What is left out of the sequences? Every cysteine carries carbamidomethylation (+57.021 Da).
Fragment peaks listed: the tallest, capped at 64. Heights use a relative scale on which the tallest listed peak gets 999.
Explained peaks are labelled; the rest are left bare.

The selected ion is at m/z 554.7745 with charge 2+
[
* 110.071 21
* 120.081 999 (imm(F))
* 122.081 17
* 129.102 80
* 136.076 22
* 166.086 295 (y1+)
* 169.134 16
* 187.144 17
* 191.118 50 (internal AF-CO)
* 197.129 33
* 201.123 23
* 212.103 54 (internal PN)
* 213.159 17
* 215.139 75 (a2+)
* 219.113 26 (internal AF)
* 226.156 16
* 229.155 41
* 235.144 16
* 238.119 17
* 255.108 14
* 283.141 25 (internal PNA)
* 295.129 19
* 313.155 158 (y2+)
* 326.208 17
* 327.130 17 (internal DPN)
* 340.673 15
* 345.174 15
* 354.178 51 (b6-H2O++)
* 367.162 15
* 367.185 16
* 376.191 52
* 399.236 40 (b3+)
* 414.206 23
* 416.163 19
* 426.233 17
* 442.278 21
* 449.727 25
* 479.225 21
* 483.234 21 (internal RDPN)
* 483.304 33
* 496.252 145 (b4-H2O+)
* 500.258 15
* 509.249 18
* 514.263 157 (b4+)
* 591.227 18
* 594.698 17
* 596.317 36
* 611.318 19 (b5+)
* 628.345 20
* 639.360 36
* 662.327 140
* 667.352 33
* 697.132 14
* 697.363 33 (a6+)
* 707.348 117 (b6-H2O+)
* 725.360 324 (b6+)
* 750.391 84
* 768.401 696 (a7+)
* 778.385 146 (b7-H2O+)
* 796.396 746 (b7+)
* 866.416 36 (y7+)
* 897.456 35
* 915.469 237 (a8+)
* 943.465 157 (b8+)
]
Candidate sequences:
  EIRDPNAFF (0.99)
Calculated mass: 1107.5349 Da
Mass error: -0.4 ppm
Backbone bonds with an ion: 7 of 8
Protein match: RRM domain-containing protein (sup-46, Q9XVS2)
Residues: 120-128
Organism: Caenorhabditis elegans
Order not fixed by the main ion series: E1-I2

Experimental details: Taxonomy: Caenorhabditis elegans. Conditions of this sample: strain: syp-4::ha(ie29); gfp::cosa-1(meIs8); genotype: HA-tagged SYP-4, GFP-tagged COSA-1; material: meiotic nuclei from germline; time: young adult (48 hours after L1); medium: peptone-enriched nematode growth medium with E. coli OP50; treatment: bait: anti-HA antibody (SYP-4::HA); extract: anti-HA immunoprecipitation, in-gel digestion. The protease used was chymotrypsin.